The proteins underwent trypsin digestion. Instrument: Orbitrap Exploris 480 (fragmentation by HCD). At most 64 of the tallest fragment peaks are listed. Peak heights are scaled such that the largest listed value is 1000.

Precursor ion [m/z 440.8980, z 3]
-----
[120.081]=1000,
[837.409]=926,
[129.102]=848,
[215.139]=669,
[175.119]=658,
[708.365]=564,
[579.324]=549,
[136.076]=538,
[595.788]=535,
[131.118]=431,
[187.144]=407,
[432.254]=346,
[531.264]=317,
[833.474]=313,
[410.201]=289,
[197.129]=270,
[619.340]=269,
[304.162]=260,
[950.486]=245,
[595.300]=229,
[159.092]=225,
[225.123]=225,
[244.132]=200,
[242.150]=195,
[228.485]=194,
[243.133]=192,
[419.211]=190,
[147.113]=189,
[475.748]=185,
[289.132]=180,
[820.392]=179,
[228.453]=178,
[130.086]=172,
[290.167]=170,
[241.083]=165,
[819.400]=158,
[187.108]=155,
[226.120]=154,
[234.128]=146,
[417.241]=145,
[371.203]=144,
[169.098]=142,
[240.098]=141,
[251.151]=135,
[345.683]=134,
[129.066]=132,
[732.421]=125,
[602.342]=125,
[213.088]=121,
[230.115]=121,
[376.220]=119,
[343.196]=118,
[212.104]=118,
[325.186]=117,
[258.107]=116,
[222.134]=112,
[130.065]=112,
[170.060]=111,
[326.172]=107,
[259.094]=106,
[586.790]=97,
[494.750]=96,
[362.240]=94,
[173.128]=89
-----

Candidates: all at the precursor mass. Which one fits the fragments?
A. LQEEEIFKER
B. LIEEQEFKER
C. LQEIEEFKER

LQEIEEFKER, option C. Matched b and y ions by option: 8 for A, 6 for B and 11 for C.

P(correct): 99%
Ions assigned: immonium F at 120.081 | y1 at 175.119 | internal EI-CO at 215.139 | b2-NH3 at 225.123 | internal QE-CO at 230.115 | internal QE-H2O at 240.098 | internal EE-H2O at 241.083 | b2 at 242.150 | internal EI at 243.133 | internal QE at 258.107 | internal EE at 259.094 | y4(2+) at 290.167 | y2 at 304.162 | a3 at 343.196 | y5-H2O(2+) at 345.683 | y6-H2O(2+) at 410.201 | y6(2+) at 419.211 | y3 at 432.254 | y7(2+) at 475.748 | y8-H2O(2+) at 531.264 | y4 at 579.324 | b5-H2O at 595.300 | y9-NH3(2+) at 595.788 | y5 at 708.365 | y6-H2O at 819.400 | y6-NH3 at 820.392 | y6 at 837.409 | y7 at 950.486
Apparently also in the isolation window: DKVQAGDVITIDKATGK (4+, m/z 440.50): y1 at 147.113 | y4 at 376.220 | y6 at 619.340 | y7 at 732.421 | y8 at 833.474